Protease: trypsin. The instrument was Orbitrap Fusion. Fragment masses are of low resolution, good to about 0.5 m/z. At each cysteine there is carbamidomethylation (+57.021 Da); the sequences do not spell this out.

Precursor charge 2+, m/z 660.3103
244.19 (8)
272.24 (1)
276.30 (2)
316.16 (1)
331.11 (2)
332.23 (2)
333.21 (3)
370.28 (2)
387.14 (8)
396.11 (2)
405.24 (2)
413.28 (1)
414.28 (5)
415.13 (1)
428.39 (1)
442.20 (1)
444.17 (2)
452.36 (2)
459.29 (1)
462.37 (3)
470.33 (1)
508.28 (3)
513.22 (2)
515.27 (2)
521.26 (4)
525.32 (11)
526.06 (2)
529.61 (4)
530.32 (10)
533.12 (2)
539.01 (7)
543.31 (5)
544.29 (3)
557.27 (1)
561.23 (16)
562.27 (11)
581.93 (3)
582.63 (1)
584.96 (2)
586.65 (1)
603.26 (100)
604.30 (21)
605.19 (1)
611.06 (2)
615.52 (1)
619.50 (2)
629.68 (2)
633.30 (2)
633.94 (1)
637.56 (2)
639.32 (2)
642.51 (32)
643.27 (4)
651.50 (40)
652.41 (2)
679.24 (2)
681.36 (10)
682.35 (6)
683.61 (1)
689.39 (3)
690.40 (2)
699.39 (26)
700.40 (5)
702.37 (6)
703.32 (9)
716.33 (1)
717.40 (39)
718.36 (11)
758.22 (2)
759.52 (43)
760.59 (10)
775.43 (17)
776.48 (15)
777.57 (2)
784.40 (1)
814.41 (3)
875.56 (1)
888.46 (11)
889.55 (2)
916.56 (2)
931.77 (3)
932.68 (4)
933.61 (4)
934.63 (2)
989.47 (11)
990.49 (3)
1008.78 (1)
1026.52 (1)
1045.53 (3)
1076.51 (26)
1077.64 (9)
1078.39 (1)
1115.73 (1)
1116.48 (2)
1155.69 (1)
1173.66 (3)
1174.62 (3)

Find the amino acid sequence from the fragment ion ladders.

From precursor m/z 660.3103 and charge 2+, the neutral mass comes to 1318.606 Da.

Series: y; read from: C-terminus; start: water plus a proton (19.018):
y2 276.30: +257.28 = possibly A + W, or C(+57.02) + P, or E + K/Q, or R + T
y3 405.24: +128.94 = E
y5 603.26: +198.02 = possibly P + T, or V + V
y6 702.37: +99.11 = V
y7 759.52: +57.15 = G
y8 888.46: +128.94 = E
y9 989.47: +101.01 = T
y10 1076.51: +87.04 = S
Remaining mass between the last y ion and MH+: 243.10 = possibly D + K/Q, or E + N, or G + W, or R + S

b ladder as read from the N-terminus, with a proton (1.007) as the base:
b2 244.19: +243.18 = possibly D + K/Q, or E + N, or G + W, or R + S
b? 561.23: +317.04 = possibly M + W
b? 717.40: +156.17 = possibly R, or G + V
b? 814.41: +97.01 = P
b? 1173.66: +359.25 = an unassigned stretch
MH+ minus water minus the last b ion: 127.94 = K/Q

Between the cleavages of b 814.41 and y 405.24, by the precursor mass: 100.97 = T
Between the cleavages of b 1173.66 and y 276.30, by the precursor mass: 129.34 = E

Combined: [gap 243.18]STEGVPTEE(K/Q). These steps give only the mass of each gap.

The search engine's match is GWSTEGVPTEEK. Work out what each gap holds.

GW accounts for the 243.18 gap (calc. 243.101).
Peptide mass: 1318.604 Da (calculated).

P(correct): 99%
Labelled peaks: b2 at 244.19; y2 at 276.30; y3-H2O at 387.14; y3 at 405.24; b4-H2O at 414.28; b4-H2O 13C at 415.13; b5-H2O at 543.31; b5 at 561.23; y5 at 603.26; y5 13C at 604.30; prec-H2O 2+ at 651.50; a7 at 689.39; b7-H2O at 699.39; b7-H2O 13C at 700.40; y6 at 702.37; b7 at 717.40; b7 13C at 718.36; y7 at 759.52; y7 13C at 760.59; b8 at 814.41; y8 at 888.46; y8 13C at 889.55; y9 at 989.47; y9 13C at 990.49; y10 at 1076.51; y10 13C at 1077.64; b11 at 1173.66